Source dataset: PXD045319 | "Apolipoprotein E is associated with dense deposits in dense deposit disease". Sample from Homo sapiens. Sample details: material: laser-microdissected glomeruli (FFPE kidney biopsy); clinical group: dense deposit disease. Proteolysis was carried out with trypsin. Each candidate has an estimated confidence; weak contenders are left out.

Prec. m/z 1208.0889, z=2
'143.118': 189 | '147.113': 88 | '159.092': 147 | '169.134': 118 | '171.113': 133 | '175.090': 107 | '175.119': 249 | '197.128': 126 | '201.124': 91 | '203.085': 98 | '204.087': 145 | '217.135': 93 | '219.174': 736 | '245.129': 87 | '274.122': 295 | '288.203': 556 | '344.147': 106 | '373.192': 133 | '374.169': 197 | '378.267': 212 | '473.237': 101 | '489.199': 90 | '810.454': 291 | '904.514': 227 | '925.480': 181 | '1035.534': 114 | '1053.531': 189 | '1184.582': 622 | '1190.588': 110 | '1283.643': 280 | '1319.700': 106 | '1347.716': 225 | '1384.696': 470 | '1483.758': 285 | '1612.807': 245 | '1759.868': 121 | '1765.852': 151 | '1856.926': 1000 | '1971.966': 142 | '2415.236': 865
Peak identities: 175.119 y1 +R, 288.203 y2 +L, 810.454 y6, 925.480 y7 +D, 1053.531 y8 +Q, 1184.582 y9 +M, 1283.643 y10 +V, 1384.696 y11 +T, 1483.758 y12 +V, 1612.807 y13 +E, 1759.868 y14 +F, 1856.926 y15 +P, 1971.966 y16 +D, 171.113 b2 +GI, 274.122 b3 +C, 373.192 b4 +V, 1035.534 y8-18, 143.118 a2, 175.090 int(CV-28), 201.124 int(VT), 203.085 int(CV), 217.135 int(PF-28), 245.129 int(PF), 374.169 int(PFE), 473.237 int(PFEV), 489.199 int(DPFE)
Call: GICVADPFEVTVMQDFFIDLR
Est. probability: 99%
Mods: none
Chemical formula: C110H167N25O32S2
Calculated mass: 2414.1650 Da
Error: -0.7 ppm
Backbone bonds with an ion: 16 of 20
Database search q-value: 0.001
Source protein: Complement C3 (C3, P01024)